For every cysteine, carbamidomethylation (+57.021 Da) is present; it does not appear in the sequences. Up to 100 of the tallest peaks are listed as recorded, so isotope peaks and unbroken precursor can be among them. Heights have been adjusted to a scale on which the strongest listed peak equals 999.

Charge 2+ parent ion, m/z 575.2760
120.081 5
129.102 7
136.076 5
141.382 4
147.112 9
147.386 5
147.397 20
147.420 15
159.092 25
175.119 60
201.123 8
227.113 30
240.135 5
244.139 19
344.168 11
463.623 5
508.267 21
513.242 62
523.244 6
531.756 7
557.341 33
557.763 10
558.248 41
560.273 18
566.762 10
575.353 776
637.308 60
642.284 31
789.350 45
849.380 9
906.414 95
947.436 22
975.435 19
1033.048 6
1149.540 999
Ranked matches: {"SRGPDEFWR": "confident"}
Calculated monoisotopic mass: 1148.5363 Da | Precursor error: +1.0 ppm | Share of listed intensity explained: 61% | Backbone bonds with an ion: 7 of 8 | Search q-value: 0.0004 | Observed mass: 1148.537 Da | Residues whose order the peaks leave open: P4-D5
Peak identities: 1149.540 [parent+] | 906.414 [y7+] | 513.242 [b5+] | 175.119 [y1+] | 637.308 [y4+] | 789.350 [b7+] | 642.284 [b6+] | 227.113 [b2-NH3+] | 159.092 [imm(W)] | 947.436 [a8+] | 508.267 [y3+] | 244.139 [b2+] | 975.435 [b8+] | 344.168 [y2-NH3+] | 566.762 [parent-NH3++] | 849.380 [y6+] | 531.756 [y8++] | 523.244 [y8-NH3++] | 120.081 [imm(F)]

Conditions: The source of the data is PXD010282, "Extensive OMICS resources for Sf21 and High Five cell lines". Species listed for the study: Spodoptera frugiperda and Trichoplusia ni. The protease used was trypsin. Where isotope peaks gave a fragment's charge, it was converted to its singly charged m/z.